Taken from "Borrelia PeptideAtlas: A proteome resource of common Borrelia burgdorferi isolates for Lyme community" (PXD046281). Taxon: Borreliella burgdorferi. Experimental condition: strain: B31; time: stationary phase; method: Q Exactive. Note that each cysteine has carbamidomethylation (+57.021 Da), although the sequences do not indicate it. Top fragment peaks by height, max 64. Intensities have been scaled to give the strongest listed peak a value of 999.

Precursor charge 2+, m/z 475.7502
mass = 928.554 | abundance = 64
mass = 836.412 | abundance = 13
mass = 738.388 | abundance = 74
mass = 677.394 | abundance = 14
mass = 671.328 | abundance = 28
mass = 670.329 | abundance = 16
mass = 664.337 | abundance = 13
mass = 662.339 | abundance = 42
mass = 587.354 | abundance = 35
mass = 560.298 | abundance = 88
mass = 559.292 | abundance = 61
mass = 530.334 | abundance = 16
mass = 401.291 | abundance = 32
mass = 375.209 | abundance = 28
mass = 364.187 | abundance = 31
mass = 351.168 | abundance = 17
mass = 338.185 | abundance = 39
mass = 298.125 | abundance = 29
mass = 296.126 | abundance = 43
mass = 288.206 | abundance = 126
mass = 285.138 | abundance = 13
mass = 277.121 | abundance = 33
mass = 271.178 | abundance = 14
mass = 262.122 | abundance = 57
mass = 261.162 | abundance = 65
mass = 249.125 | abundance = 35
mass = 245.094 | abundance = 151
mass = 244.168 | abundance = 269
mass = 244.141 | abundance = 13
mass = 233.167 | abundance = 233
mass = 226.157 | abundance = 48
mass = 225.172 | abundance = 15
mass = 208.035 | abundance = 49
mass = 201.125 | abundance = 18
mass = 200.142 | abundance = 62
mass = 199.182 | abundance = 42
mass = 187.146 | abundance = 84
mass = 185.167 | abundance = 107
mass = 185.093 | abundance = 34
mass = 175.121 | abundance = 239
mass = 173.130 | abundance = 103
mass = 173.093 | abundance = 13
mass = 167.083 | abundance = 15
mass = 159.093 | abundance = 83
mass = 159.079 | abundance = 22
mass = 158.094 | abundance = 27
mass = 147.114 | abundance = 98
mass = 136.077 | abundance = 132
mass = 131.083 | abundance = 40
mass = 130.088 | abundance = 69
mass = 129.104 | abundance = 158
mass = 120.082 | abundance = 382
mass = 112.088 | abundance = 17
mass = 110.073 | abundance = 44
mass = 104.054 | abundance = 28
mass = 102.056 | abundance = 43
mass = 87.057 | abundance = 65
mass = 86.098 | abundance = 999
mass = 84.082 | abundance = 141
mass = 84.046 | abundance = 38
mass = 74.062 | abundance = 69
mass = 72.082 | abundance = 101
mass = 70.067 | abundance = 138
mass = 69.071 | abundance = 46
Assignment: TGN[Deamidated]FEIIR
How sure: strong
Other contenders: -
Chemical formula: C42H67N11O14; Matched intensity: 39%; Cleavages seen: 5 of 7; Precursor neutral mass: 949.486 Da; Order not fixed by the main ion series: T1-G2, N3-F4
Ions assigned:
mass = 928.554 | abundance = 64 | label = unassigned
mass = 836.412 | abundance = 13 | label = unassigned
mass = 738.388 | abundance = 74 | label = unassigned
mass = 677.394 | abundance = 14 | label = unassigned
mass = 671.328 | abundance = 28 | label = unassigned
mass = 670.329 | abundance = 16 | label = unassigned
mass = 664.337 | abundance = 13 | label = unassigned
mass = 662.339 | abundance = 42 | label = unassigned
mass = 587.354 | abundance = 35 | label = unassigned
mass = 560.298 | abundance = 88 | label = unassigned
mass = 559.292 | abundance = 61 | label = unassigned
mass = 530.334 | abundance = 16 | label = y(4)
mass = 401.291 | abundance = 32 | label = y(3)
mass = 375.209 | abundance = 28 | label = unassigned
mass = 364.187 | abundance = 31 | label = unassigned
mass = 351.168 | abundance = 17 | label = unassigned
mass = 338.185 | abundance = 39 | label = unassigned
mass = 298.125 | abundance = 29 | label = unassigned
mass = 296.126 | abundance = 43 | label = unassigned
mass = 288.206 | abundance = 126 | label = y(2)
mass = 285.138 | abundance = 13 | label = unassigned
mass = 277.121 | abundance = 33 | label = unassigned
mass = 271.178 | abundance = 14 | label = y(2)-NH3
mass = 262.122 | abundance = 57 | label = unassigned
mass = 261.162 | abundance = 65 | label = unassigned
mass = 249.125 | abundance = 35 | label = unassigned
mass = 245.094 | abundance = 151 | label = unassigned
mass = 244.168 | abundance = 269 | label = unassigned
mass = 244.141 | abundance = 13 | label = unassigned
mass = 233.167 | abundance = 233 | label = unassigned
mass = 226.157 | abundance = 48 | label = unassigned
mass = 225.172 | abundance = 15 | label = unassigned
mass = 208.035 | abundance = 49 | label = unassigned
mass = 201.125 | abundance = 18 | label = unassigned
mass = 200.142 | abundance = 62 | label = unassigned
mass = 199.182 | abundance = 42 | label = unassigned
mass = 187.146 | abundance = 84 | label = unassigned
mass = 185.167 | abundance = 107 | label = unassigned
mass = 185.093 | abundance = 34 | label = unassigned
mass = 175.121 | abundance = 239 | label = y(1)
mass = 173.130 | abundance = 103 | label = unassigned
mass = 173.093 | abundance = 13 | label = unassigned
mass = 167.083 | abundance = 15 | label = unassigned
mass = 159.093 | abundance = 83 | label = unassigned
mass = 159.079 | abundance = 22 | label = b(2)
mass = 158.094 | abundance = 27 | label = y(1)-NH3
mass = 147.114 | abundance = 98 | label = unassigned
mass = 136.077 | abundance = 132 | label = unassigned
mass = 131.083 | abundance = 40 | label = a(2)
mass = 130.088 | abundance = 69 | label = unassigned
mass = 129.104 | abundance = 158 | label = unassigned
mass = 120.082 | abundance = 382 | label = immonium F
mass = 112.088 | abundance = 17 | label = immonium R-NH3
mass = 110.073 | abundance = 44 | label = unassigned
mass = 104.054 | abundance = 28 | label = unassigned
mass = 102.056 | abundance = 43 | label = immonium E
mass = 87.057 | abundance = 65 | label = unassigned
mass = 86.098 | abundance = 999 | label = immonium L/I
mass = 84.082 | abundance = 141 | label = unassigned
mass = 84.046 | abundance = 38 | label = immonium E-H2O
mass = 74.062 | abundance = 69 | label = a(1)
mass = 72.082 | abundance = 101 | label = unassigned
mass = 70.067 | abundance = 138 | label = unassigned
mass = 69.071 | abundance = 46 | label = unassigned